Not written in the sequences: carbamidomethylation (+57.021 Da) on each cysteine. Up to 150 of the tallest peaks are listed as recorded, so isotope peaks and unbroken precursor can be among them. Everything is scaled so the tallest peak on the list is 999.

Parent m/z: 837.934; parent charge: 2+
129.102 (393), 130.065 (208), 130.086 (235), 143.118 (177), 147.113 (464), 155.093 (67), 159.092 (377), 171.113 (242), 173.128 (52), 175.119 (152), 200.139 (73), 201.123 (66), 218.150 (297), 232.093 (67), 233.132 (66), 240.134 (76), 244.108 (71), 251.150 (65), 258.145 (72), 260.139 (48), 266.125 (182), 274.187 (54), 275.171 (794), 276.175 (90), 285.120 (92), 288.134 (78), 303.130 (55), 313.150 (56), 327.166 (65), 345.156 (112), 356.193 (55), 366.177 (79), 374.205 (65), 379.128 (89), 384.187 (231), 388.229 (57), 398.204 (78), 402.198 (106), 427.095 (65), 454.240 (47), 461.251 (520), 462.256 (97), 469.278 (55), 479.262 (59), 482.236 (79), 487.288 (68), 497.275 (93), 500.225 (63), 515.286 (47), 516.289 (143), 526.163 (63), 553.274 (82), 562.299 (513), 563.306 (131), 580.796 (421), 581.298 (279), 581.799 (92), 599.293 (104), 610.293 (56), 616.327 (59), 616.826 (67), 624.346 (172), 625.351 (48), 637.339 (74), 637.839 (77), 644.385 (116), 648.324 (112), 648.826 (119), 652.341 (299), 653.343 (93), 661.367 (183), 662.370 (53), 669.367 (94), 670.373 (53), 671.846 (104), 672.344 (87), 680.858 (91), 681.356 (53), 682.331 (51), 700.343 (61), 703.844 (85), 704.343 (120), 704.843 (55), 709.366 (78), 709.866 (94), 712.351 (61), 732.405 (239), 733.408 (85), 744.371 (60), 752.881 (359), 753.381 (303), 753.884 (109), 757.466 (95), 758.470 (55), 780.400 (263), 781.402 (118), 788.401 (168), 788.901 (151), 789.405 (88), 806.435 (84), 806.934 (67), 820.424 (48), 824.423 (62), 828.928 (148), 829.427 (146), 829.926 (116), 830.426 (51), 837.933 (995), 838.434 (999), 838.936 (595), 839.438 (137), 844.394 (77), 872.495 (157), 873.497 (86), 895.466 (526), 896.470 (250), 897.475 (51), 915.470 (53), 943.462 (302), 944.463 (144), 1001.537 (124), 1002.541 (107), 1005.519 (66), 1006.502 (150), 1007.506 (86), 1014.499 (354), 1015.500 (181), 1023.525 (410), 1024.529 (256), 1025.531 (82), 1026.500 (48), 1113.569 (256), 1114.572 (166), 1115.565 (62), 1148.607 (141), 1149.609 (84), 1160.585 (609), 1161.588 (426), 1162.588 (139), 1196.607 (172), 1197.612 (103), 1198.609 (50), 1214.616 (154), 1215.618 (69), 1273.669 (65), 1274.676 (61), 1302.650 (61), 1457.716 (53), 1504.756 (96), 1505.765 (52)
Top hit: VASGSIHQYAVTWGAK
How sure: 99%
PTMs: none
Chemical formula: C76H115N21O22
Monoisotopic mass: 1673.8526 Da
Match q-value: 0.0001
Protein: Aminotransferase (Cthe_2793, A3DJ63)
Protein positions: 51-66
Organism: Acetivibrio thermocellus
Stretches of unproven order: none
Explained peaks:
147.113: y1
218.150: y2
275.171: y3
461.251: y4
562.299: y5
661.367: y6
732.405: y7
895.466: y8
1023.525: y9
1160.585: y10
580.796: y10++
1273.669: y11
637.339: y11++
680.858: y12++
709.366: y13++
1504.756: y14
752.881: y14++
788.401: y15++
171.113: b2
258.145: b3
402.198: b5
515.286: b6
652.341: b7
780.400: b8
943.462: b9
1014.499: b10
1113.569: b11
1214.616: b12
1457.716: b14
129.102: y1-H2O
130.086: y1-NH3
200.139: y2-H2O
201.123: y2-NH3
1005.519: y9-H2O
1006.502: y9-NH3
671.846: y12-H2O++
744.371: y14-NH3++
240.134: b3-H2O
384.187: b5-H2O
497.275: b6-H2O
1196.607: b12-H2O
599.293: b12-NH3++
143.118: a2
374.205: a5
487.288: a6
624.346: a7
915.470: a9
828.928: parent-H2O++
837.933: parent++
232.093: int. SGS
244.108: int. WG
251.150: int. IH
260.139: int. TW-CO
266.125: int. HQ
288.134: int. TW
303.130: int. ASGS
345.156: int. TWG
500.225: int. HQYA
159.092: immonium W
276.175: y3 13C
462.256: y4 13C
563.306: y5 13C
581.298: y10++ 13C
581.799: y10++ 13C2
625.351: a7 13C
637.839: y11++ 13C
653.343: b7 13C
662.370: y6 13C
672.344: y12-H2O++ 13C
681.356: y12++ 13C
709.866: y13++ 13C
733.408: y7 13C
753.381: y14++ 13C
753.884: y14++ 13C2
781.402: b8 13C
788.901: y15++ 13C
789.405: y15++ 13C2
829.427: parent-H2O++ 13C
829.926: parent-H2O++ 13C2
830.426: parent-H2O++ 13C3
838.434: parent++ 13C
838.936: parent++ 13C2
839.438: parent++ 13C3
896.470: y8 13C
897.475: y8 13C2
944.463: b9 13C
1007.506: y9-NH3 13C
1015.500: b10 13C
1024.529: y9 13C
1025.531: y9 13C2
1114.572: b11 13C
1161.588: y10 13C
1162.588: y10 13C2
1197.612: b12-H2O 13C
1198.609: b12-H2O 13C2
1215.618: b12 13C
1274.676: y11 13C
1505.765: y14 13C

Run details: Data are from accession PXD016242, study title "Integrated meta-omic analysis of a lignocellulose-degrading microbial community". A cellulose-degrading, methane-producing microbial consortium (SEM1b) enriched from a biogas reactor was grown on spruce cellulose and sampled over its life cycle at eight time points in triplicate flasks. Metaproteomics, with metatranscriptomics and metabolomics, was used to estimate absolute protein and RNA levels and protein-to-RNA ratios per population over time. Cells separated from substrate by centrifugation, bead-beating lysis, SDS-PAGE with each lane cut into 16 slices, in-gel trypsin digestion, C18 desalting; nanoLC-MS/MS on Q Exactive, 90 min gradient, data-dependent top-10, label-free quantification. Sample conditions: organism: SEM1b microbial consortium (Ruminiclostridium thermocellum, Coprothermobacter proteolyticus, Methanothermobacter thermautotrophicus and others); material: cells from culture; medium: spruce cellulose medium; time: 23 h. Protease used: trypsin. Data were collected with HCD fragmentation on Q Exactive.